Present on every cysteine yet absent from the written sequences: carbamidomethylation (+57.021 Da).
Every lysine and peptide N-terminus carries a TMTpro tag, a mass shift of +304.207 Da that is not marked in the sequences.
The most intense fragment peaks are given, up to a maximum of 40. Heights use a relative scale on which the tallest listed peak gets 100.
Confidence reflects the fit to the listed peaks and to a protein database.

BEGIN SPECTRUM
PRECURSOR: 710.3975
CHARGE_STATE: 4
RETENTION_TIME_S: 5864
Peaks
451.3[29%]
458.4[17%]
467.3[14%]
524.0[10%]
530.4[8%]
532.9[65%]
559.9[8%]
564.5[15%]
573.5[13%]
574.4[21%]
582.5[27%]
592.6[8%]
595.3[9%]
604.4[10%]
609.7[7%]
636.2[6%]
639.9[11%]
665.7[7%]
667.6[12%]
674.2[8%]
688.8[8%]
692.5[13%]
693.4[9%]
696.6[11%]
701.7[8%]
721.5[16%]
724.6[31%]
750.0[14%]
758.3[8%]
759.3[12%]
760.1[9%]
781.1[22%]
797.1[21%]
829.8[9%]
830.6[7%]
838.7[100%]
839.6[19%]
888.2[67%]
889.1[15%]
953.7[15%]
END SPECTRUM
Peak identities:
- y(1), 451.3
- y(2), 564.5
- y(8)^2, 667.6
- y(9)^2, 724.6
- y(10)^2, 781.1
- y(11)^2, 838.7
- y(12)^2, 888.2
- y(12)^3, 592.6
- y(13)^2, 953.7
- y(13)^3, 636.2
- b(3), 604.4
- b(7)^2, 532.9
- b(9)^2, 639.9
- b(10)^2, 696.6
Shortlist:
1. VTVNTNMVDLNDYLQHILK (99%)
Mods: only the fixed ones
Monoisotopic mass: 2837.5606 Da
Share of listed intensity explained: 56%
Cleavages seen: 9 of 18
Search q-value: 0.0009
Protein: Coatomer subunit beta (COPB1, P53618)
Neutral mass: 2837.561 Da
Residues the ladder does not order: V1-V3, N4-N6, D12-I17

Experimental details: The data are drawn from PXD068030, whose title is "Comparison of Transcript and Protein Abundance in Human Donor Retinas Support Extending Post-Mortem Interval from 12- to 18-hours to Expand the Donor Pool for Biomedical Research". Sample organism: Homo sapiens. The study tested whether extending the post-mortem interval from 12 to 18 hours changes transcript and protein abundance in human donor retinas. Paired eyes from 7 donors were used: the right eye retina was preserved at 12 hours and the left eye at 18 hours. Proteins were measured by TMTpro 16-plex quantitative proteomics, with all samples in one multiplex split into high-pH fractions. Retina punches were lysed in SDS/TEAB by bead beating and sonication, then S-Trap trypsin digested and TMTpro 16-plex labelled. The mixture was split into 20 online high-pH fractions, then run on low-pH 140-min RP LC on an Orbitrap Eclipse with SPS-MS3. Sample details: material: retina (macular punch inferior to fovea); mixed in multiplex: post-mortem interval 12 h and 18 h, 7 donors; fraction: high pH fraction 33% acetonitrile. Digestion: trypsin. The mass spectrometer used was Orbitrap Eclipse, with CID as the fragmentation method. Fragment masses are of low resolution, good to about 0.5 m/z.